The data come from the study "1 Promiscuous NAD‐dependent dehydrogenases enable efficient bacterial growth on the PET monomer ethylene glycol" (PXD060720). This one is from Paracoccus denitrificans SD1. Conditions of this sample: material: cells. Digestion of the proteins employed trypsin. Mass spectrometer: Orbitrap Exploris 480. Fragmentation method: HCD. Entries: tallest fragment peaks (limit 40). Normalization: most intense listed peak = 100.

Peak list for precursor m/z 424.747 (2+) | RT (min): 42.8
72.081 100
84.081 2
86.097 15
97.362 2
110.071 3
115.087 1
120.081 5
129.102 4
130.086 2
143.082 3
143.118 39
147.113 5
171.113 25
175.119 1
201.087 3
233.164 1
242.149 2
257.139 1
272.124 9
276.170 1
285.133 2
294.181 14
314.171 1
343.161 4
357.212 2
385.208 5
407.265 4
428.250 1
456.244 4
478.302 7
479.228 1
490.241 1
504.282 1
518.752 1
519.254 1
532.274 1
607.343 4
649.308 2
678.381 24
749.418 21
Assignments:
147.113: y1+ +K
294.181: y2+ +F
407.265: y3+ +L
478.302: y4+ +A
607.343: y5+ +E
678.381: y6+ +A
749.418: y7+ +A
171.113: b2+ +VA
242.149: b3+ +A
129.102: y1-H2O+
130.086: y1-NH3+
276.170: y2-H2O+
143.118: a2+
115.087: int(AA-CO)
143.082: int(AA)
201.087: int(AE)
272.124: int(AAE)
314.171: int(EAL)
343.161: int(AAEA)
385.208: int(AEAL)
72.081: Imm-V
84.081: Imm-K-NH3
86.097: Imm-L/I
120.081: Imm-F
Proposed peptides:
1) VAAEALFK (secure, 99%)
Modifications: none; Chemical formula: C40H65N9O11; Explained intensity: 92%; Backbone bonds with an ion: 7 of 7; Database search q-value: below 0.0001; Protein match: SufBD protein (Pden_3967, A1B939); Residues: 252-259; Organism: Paracoccus denitrificans; Neutral mass: 847.479 Da; Order not shown by the fragments: none